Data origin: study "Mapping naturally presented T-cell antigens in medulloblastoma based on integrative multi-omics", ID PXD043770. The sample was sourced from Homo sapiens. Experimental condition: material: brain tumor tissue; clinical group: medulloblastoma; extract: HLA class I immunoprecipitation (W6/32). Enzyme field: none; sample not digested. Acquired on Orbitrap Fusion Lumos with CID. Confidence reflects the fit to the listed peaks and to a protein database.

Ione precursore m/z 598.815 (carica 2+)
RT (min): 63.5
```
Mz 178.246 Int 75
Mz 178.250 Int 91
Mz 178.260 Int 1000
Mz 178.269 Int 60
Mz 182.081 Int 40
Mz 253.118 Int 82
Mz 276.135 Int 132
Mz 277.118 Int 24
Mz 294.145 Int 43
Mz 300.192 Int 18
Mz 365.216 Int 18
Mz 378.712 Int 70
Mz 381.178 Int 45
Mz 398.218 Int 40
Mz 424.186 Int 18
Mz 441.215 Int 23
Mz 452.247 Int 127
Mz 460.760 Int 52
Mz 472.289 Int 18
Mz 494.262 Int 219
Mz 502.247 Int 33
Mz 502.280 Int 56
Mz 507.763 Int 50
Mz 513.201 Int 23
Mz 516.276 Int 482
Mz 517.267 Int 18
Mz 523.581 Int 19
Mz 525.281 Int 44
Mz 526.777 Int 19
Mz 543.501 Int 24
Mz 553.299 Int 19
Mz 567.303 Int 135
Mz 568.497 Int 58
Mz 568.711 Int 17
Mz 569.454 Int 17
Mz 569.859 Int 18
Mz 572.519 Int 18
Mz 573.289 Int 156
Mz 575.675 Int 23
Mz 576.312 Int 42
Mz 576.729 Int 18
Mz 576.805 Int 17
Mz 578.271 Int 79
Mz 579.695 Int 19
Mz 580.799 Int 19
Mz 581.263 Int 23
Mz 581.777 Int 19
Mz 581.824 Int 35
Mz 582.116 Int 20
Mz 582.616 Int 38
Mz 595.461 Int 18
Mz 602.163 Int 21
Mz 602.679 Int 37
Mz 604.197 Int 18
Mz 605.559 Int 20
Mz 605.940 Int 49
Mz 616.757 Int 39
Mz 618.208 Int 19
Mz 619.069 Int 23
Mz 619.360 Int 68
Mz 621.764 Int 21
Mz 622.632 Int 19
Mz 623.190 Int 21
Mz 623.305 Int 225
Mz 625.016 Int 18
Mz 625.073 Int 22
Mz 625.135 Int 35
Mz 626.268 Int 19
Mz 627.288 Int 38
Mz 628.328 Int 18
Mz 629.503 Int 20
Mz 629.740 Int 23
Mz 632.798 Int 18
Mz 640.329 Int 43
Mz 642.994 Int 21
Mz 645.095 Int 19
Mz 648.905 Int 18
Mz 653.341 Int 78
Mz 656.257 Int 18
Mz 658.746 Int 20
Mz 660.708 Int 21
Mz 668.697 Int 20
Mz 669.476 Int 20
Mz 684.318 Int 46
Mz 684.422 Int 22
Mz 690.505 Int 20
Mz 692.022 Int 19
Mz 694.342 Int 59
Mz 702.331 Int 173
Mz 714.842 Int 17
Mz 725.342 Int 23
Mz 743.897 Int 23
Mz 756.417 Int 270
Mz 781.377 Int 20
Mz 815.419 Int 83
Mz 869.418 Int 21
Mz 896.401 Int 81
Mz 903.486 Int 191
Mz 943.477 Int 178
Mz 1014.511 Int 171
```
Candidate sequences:
1. TRLTFHFQF (prob. 99%)
Elemental formula: C58H81N15O13
Theoretical neutral mass: 1195.6138 Da
Share of listed intensity explained: 29%
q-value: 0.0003
Order not shown by the fragments: T1-T4
Peak labels: 294.15 is y2; 441.22 is y3; 578.27 is y4; 725.34 is y5; 472.29 is b4; 619.36 is b5; 756.42 is b6; 378.71 is b6++; 903.49 is b7; 452.25 is b7++; 516.28 is b8++; 276.14 is y2-H2O; 277.12 is y2-NH3; 424.19 is y3-NH3; 1014.51 is b8-NH3; 507.76 is b8-NH3++
Apparently also in the isolation window: SVIDSAELQAY (2+, m/z 598.30): 182.08 is y1; 253.12 is y2; 300.19 is b3; 381.18 is y3; 494.26 is y4; 573.29 is b6; 623.31 is y5; 694.34 is y6; 702.33 is b7; 781.38 is y7; 815.42 is b8; 896.40 is y8; 943.48 is b9